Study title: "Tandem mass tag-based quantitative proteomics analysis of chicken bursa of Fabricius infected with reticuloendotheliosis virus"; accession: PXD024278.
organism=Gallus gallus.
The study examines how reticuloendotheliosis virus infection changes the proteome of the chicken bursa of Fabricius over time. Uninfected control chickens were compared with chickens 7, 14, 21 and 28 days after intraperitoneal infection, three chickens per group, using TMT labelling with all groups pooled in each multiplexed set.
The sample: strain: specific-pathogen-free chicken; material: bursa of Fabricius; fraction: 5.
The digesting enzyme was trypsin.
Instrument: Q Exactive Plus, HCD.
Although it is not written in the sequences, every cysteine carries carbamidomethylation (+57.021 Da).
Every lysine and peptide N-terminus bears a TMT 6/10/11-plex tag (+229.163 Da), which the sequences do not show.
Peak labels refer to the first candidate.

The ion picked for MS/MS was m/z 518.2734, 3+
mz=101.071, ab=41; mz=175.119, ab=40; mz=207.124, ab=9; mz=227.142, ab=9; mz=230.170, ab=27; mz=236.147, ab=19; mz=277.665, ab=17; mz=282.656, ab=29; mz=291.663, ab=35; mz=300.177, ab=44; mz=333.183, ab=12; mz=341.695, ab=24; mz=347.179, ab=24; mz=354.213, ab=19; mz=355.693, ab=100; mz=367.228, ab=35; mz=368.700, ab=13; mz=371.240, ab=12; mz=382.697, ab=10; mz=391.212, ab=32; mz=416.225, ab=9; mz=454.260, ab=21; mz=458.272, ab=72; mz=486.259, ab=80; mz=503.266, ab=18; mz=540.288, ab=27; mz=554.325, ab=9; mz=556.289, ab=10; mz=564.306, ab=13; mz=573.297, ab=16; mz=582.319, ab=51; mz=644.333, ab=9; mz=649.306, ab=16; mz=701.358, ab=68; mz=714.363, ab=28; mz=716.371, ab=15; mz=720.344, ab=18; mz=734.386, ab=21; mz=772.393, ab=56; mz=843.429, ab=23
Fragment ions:
175.119 → y1+
371.240 → y3+
458.272 → y4+
573.297 → y5+
644.333 → y6+
701.358 → y7+
772.393 → y8+
843.429 → y9+
367.228 → b1+
454.260 → b2+
582.319 → b3+
291.663 → b3++
355.693 → b4++
391.212 → b5++
354.213 → y3-NH3+
564.306 → b3-H2O+
282.656 → b3-H2O++
347.179 → b4-NH3++
382.697 → b5-NH3++
554.325 → a3+
101.071 → imm(Q)
230.170 → cleaved tag
Call: HSQQAAGADSPVR 0.99
Theoretical neutral mass: 1551.7957 Da
Precursor error: +1.7 ppm
Explained intensity: 66%
Bonds covered: 11 of 12
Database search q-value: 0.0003
Species: Gallus gallus